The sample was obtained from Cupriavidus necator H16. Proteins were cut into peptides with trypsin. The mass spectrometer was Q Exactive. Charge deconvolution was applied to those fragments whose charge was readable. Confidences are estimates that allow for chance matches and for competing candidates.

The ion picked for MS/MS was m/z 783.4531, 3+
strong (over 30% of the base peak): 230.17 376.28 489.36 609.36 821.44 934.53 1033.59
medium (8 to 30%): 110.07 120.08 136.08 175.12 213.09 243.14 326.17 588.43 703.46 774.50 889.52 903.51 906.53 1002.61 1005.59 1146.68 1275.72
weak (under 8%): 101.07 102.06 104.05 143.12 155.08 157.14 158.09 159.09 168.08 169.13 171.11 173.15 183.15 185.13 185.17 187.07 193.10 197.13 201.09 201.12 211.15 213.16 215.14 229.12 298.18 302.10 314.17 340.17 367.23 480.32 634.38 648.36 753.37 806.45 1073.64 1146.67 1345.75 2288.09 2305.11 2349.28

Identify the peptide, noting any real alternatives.
* [TMT6plex]-HLEPDIVLEAIDADVIK[TMT6plex] [high, 99%]

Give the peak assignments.
102.06 E immonium | 110.07 H immonium | 157.14 int AI-CO | 185.13 int AI | 185.17 int IV-CO | 187.07 int DA | 201.09 int EA | 201.12 int DI-CO | 213.09 int PD | 213.16 int IV | 215.14 int LE-CO | 229.12 int DI | 230.17 tag ion | 243.14 int LE | 302.10 int DAD | 314.17 int LEA | 326.17 int PDI | 367.23 b1 | 376.28 y1 | 480.32 b2 | 489.36 y2 | 588.43 y3 | 609.36 b3 | 703.46 y4 | 774.50 y5 | 821.44 b5 | 889.52 y6 | 906.53 a6 | 934.53 b6 | 1002.61 y7 | 1005.59 a7 | 1033.59 b7 | 1073.64 y8 | 1146.68 b8 | 1275.72 b9

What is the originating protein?
CysB family HTH-type transcriptional regulator (E6A55_15300, A0AAE6DH77), residues 215 to 231; it is shared, with other genes numbering 1.

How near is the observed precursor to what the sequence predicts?
From the calculated m/z, 783.4541, an error of -1.3 ppm follows.

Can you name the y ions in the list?
y1, y2, y3, y4, y5, y6, y7 and y8.

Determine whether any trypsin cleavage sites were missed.
Missed cleavages: none.